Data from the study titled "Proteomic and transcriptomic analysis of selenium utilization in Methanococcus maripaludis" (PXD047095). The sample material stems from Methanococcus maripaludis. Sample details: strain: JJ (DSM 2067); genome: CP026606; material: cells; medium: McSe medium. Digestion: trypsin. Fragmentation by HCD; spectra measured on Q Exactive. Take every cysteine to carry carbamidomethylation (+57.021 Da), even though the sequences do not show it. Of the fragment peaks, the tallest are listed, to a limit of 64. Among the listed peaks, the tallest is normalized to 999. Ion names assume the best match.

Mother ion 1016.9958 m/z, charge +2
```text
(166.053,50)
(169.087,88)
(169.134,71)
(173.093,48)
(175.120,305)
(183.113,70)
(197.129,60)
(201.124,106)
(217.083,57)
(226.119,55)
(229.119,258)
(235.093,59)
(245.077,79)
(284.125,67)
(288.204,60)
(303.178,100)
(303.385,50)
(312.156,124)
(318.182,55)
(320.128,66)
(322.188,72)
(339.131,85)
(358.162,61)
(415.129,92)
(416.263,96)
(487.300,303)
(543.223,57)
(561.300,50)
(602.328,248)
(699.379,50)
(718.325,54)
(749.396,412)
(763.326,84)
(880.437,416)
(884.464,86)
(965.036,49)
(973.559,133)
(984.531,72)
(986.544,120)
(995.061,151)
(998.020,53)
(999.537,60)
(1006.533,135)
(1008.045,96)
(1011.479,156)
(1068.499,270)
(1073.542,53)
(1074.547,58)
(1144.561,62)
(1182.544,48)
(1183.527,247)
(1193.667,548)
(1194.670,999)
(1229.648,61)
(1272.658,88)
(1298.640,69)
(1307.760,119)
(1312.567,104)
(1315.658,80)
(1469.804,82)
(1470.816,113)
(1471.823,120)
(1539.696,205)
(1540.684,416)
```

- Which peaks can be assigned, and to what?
  - 175.120: y1+ +R
- 303.178: y2+ +Q
- 416.263: y3+ +L
- 487.300: y4+ +A
- 602.328: y5+ +D
- 749.396: y6+ +F
- 880.437: y7+ +M
- 1011.479: y8+ +M
- 1068.499: y9+ +G
- 1182.544: y10+ +N
- 1539.696: y13+ +LDE
- 358.162: int. LDE

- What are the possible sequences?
  HSLRLDENGMMFDALQR - firm

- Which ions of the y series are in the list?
  y1, y2, y3, y4, y5, y6, y7, y8, y9, y10 and y13.

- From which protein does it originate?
  Methyl-coenzyme M reductase subunit gamma (mcrG, A0A2L1CBG2), residues 162 to 178 (other genes whose proteins hold it: 4).

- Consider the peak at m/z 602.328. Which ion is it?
  It is y5+ at m/z 602.328: the last 5 residues (DALQR), charge 1+.

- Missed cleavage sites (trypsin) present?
  1 (after R4).